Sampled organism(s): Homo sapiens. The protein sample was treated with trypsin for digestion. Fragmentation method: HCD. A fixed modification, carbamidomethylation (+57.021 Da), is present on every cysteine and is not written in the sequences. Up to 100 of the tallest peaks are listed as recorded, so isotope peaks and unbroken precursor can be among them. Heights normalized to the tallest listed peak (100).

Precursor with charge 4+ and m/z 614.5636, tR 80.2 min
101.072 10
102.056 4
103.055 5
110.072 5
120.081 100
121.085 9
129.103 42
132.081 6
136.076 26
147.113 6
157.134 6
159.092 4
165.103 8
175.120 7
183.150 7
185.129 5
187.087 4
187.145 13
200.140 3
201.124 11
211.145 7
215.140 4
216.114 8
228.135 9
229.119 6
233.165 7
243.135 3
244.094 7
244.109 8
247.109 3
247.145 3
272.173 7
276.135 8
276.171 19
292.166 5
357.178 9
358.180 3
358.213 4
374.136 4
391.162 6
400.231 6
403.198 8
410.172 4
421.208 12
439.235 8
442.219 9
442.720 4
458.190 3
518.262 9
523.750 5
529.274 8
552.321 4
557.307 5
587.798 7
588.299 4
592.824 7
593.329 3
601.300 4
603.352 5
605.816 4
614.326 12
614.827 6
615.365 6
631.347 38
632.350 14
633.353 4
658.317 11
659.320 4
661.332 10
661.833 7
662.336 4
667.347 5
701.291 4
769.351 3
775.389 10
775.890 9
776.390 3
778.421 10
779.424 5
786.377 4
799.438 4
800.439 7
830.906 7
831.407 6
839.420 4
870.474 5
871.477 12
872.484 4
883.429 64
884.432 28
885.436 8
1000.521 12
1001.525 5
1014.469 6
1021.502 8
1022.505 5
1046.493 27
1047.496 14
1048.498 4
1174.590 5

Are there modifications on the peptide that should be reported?
The answer is no.

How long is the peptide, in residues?
Length: 19 residues.

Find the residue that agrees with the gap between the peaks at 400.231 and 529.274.
Peak-to-peak difference 129.043; matches glutamate (E), residue mass 129.043.

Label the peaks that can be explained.
175.120 y1 +R | 272.173 y2 +P | 400.231 y3 +Q | 529.274 y4 +E | 658.317 y5 +E | 786.377 y6 +Q | 883.429 y7 +P | 442.219 y7(2+) | 1046.493 y8 +Y | 523.750 y8(2+) | 1174.590 y9 +K | 587.798 y9(2+) | 661.332 y10(2+) +F | 775.389 y12(2+) +DI | 839.420 y13(2+) +Q | 292.166 b2 +KY | 421.208 b3 +E | 518.262 b4 +P | 631.347 b5 +I | 778.421 b6 +F | 1021.502 b8 +QD | 769.351 y6-NH3 | 830.906 y13-NH3(2+) | 403.198 b3-H2O | 603.352 a5 | 183.150 PI-CO internal | 201.124 DI-CO internal | 211.145 PI internal | 229.119 DI internal | 244.094 QD internal | 276.135 FQ internal | 276.171 FK internal | 357.178 QDI internal | 358.213 PIF internal | 391.162 FQD internal | 439.235 FKY internal | 552.321 IFKY internal | 601.300 PIFQD internal | 101.072 Imm-Q | 102.056 Imm-E | 120.081 Imm-F | 136.076 Imm-Y | 121.085 Imm-F 13C | 358.180 QDI internal 13C | 442.720 y7(2+) 13C | 588.299 y9(2+) 13C | 632.350 b5 13C | 633.353 b5 13C2 | 659.320 y5 13C | 661.833 y10(2+) 13C | 662.336 y10(2+) 13C2 | 775.890 y12(2+) 13C | 776.390 y12(2+) 13C2 | 779.424 b6 13C | 831.407 y13-NH3(2+) 13C | 884.432 y7 13C | 885.436 y7 13C2 | 1022.505 b8 13C | 1047.496 y8 13C | 1048.498 y8 13C2

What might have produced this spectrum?
KYEPIFQDIFKYPQEEQPR
Certainty: 0.99
Runners-up: none close

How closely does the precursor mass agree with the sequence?
The m/z should be 614.5628 in theory, so the error is +1.4 ppm.

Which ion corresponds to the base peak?
The ion Imm-F accounts for m/z 120.081: the immonium ion of phenylalanine.